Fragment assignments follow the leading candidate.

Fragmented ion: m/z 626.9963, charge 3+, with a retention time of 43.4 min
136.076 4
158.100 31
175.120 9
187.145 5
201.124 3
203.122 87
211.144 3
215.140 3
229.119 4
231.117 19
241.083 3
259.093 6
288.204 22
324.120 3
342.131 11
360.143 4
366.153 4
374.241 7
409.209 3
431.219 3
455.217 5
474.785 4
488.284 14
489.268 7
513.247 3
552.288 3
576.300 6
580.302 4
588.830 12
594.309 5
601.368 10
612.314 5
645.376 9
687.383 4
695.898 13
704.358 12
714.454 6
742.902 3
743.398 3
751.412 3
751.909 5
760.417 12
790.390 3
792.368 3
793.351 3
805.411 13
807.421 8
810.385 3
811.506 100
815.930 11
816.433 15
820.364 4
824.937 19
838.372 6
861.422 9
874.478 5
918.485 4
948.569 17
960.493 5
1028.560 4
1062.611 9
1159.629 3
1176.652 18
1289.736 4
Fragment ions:
811.506,y7
203.122,a2
288.204,y2
824.937,y14 2+
231.117,b2
1176.652,y10
948.569,y8
816.433,y14-NH3 2+
488.284,y4
695.898,y12 2+
760.417,y13 2+
588.830,y10 2+
342.131,int. EET-H2O
815.930,y14-H2O 2+
601.368,y5
645.376,y11 2+
175.120,y1
1062.611,y9
714.454,y6
259.093,int. EE
874.478,y15 2+
751.909,y13-NH3 2+
187.145,int. TI-CO
366.153,int. NNH
360.143,int. EET
474.785,y8 2+
1289.736,y11
687.383,y12-NH3 2+
229.119,int. VE
215.140,int. TI
201.124,int. VE-CO
1159.629,y10-NH3
211.144,int. PL
751.412,y13-H2O 2+
241.083,int. EE-H2O
Sequences that fit:
1) MVEETINNHPLIAELR, 0.99
Modifications: none
Formula: C81H135N23O26S
Precursor error: +0.1 ppm
Share of listed intensity explained: 74%
Cleavages seen: 14 of 15
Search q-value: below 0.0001
From protein: Thioesterase domain-containing protein (FUG_LOCUS580607, A0A2H3GAM9)
Residues: 93-108
Protein's organism: Gibberella zeae
Observed mass: 1877.967 Da
Residues whose order the peaks leave open: A13-E14

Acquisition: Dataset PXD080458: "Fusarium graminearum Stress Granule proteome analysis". Taxonomy: Fusarium graminearum. Conditions of this sample: extract: stress granule-enriched fraction. Enzyme used for proteolysis: trypsin. The peptides were measured on Q Exactive.